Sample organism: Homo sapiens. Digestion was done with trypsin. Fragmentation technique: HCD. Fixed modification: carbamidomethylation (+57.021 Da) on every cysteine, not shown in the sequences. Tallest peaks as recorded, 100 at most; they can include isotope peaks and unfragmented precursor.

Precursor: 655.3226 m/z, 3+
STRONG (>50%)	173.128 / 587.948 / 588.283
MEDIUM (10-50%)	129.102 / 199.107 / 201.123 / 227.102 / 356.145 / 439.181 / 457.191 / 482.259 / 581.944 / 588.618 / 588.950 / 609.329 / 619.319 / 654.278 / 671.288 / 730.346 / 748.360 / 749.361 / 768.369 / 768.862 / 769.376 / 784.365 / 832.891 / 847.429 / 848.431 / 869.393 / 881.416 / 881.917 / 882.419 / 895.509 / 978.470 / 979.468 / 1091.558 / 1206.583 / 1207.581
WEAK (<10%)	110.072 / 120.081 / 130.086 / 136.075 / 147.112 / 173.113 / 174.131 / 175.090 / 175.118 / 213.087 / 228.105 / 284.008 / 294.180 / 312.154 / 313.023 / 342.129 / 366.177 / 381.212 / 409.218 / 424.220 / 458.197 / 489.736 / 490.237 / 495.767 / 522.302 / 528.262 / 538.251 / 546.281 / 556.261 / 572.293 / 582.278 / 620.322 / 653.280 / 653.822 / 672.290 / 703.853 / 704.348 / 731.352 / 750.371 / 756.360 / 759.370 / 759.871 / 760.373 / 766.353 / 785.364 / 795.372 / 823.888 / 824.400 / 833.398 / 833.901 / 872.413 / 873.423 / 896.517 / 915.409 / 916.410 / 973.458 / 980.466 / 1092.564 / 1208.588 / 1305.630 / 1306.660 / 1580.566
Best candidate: SLPEETVDFVVQ[+0.9840]HTSFK
Confidence in the match: very strong
Monoisotopic mass: 1962.9575 Da | Precursor mass error: -5.9 ppm | Matched intensity: 42% | Bonds covered: 9 of 16 | Protein: Sulfotransferase 1A1 (SULT1A1, P50225) | Organism: Homo sapiens | Measured neutral mass: 1962.946 Da | Residues whose order the peaks leave open: S1-L2, P3-E5, T6-V10
Annotated peaks: 110.072 [imm. H]; 120.081 [imm. F]; 129.102 [y(1)-H2O]; 130.086 [y(1)-NH3]; 147.112 [y(1)]; 173.128 [a(2)]; 174.131 [a(2) isotope]; 201.123 [b(2)]; 294.180 [y(2)]; 356.145 [int PEE]; 366.177 [int VQ[+0.9840]H]; 381.212 [y(3)]; 424.220 [y(7)²⁺]; 457.191 [int PEET]; 458.197 [int PEET isotope]; 482.259 [y(4)]; 528.262 [a(5)]; 538.251 [b(5)-H2O]; 556.261 [b(5)]; 588.618 [y(15)³⁺]; 588.950 [y(15)³⁺ isotope]; 619.319 [y(5)]; 620.322 [y(5) isotope]; 671.288 [int PEETVD]; 672.290 [int PEETVD isotope]; 730.346 [y(6)-H2O]; 731.352 [y(6)-H2O isotope]; 748.360 [y(6)]; 749.361 [y(6) isotope]; 750.371 [y(6) 2nd isotope]; 847.429 [y(7)]; 848.431 [y(7) isotope]